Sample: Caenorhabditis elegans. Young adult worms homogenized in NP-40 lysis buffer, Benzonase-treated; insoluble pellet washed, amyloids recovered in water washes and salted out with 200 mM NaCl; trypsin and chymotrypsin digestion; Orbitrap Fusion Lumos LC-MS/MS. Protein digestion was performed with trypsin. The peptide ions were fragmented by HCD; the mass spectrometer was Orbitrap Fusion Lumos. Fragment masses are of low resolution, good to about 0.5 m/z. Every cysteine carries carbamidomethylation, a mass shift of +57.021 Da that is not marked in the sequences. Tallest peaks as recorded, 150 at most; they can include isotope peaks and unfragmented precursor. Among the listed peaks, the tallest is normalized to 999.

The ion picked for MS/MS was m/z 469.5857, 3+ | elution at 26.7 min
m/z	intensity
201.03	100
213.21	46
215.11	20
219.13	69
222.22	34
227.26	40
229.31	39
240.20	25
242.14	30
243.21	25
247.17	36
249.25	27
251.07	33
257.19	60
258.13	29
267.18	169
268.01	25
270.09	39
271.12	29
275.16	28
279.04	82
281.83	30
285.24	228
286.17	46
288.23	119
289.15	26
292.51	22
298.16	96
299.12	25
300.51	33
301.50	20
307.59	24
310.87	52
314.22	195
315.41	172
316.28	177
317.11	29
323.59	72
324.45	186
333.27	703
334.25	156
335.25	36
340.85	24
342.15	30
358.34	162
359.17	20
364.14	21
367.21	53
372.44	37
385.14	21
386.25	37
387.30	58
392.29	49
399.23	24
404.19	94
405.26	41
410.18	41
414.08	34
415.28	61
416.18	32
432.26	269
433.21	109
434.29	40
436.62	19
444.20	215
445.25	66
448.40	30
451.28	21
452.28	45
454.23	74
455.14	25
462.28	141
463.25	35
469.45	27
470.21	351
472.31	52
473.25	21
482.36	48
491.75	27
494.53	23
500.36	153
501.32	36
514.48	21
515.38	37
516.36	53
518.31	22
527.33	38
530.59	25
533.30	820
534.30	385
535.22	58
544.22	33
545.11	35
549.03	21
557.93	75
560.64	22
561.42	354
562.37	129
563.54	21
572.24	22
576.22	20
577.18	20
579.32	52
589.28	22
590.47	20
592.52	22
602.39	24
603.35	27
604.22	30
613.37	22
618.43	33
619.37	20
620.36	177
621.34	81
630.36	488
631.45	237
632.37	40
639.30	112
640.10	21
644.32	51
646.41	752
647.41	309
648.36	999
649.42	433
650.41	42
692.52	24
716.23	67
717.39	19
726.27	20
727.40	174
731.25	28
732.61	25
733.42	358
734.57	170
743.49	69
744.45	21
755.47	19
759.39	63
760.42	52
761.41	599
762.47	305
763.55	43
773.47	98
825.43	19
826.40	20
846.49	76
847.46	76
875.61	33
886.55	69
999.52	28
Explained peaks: 648.36 [b5]; 533.30 [y4]; 646.41 [y5]; 333.27 [y2]; 761.41 [b6]; 630.36 [b5-H2O or b10²⁺]; 649.42 [b5+i]; 534.30 [y4+i]; 561.42 [b4]; 647.41 [y5+i]; 762.47 [b6+i]; 432.26 [b3]; 285.24 [b2]; 444.20 [y3-H2O]; 267.18 [b2-H2O or y4²⁺]; 462.28 [y3]; 562.37 [b4+i]; 433.21 [b3+i]; 404.19 [a3]; 846.49 [y7]; 257.19 [a2]; 463.25 [y3+i]
Proposed peptides:
1. RQFESIIAEWK (very strong, 99%)
Mods: none
Formula: C65H99N17O18
Theoretical neutral mass: 1405.7354 Da
Precursor error: -0.1 ppm
Bonds covered: 8 of 10
Taxon: Caenorhabditis elegans
Precursor neutral mass: 1405.735 Da